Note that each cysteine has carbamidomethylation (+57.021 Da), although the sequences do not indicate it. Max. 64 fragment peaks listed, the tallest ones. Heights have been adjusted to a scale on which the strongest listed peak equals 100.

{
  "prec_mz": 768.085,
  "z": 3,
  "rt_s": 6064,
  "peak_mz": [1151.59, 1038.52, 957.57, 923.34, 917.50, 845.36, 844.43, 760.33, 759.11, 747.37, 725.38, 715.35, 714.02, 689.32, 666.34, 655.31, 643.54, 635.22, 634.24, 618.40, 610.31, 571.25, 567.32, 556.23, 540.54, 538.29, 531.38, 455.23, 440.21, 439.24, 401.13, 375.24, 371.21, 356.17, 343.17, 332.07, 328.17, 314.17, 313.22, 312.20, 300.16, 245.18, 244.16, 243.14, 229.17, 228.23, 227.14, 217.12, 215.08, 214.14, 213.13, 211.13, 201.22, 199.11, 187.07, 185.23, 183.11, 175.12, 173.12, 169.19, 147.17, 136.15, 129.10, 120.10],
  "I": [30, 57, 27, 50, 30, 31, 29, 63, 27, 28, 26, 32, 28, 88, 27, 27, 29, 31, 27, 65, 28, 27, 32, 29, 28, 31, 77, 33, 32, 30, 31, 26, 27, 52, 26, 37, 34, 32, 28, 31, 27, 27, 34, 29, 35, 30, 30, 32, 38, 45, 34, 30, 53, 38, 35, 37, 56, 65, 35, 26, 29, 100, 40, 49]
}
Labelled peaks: 175.12 [y1], 375.24 [y3], 531.38 [y5], 618.40 [y6], 689.32 [y7], 760.33 [y8], 1038.52 [y10], 1151.59 [y11], 129.10 [b2], 556.23 [b7], 655.31 [b8], 439.24 [b6-H2O], 538.29 [b7-H2O], 567.32 [b13-H2O^2+], 923.34 [y18^2+ or y9], 136.15 [immonium Y]
Putative peptide: AGAGLSVVNPLTALDYAASGVTVR
Chance of being right: 80%
Lower-ranked matches: AGAGVSIVNPLTALDYAASGVTVR (15%)
Observed mass: 2301.233 Da

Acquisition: enzyme=trypsin. Spectra were acquired on Orbitrap Fusion Lumos. Fragment m/z values are accurate only to about 0.5.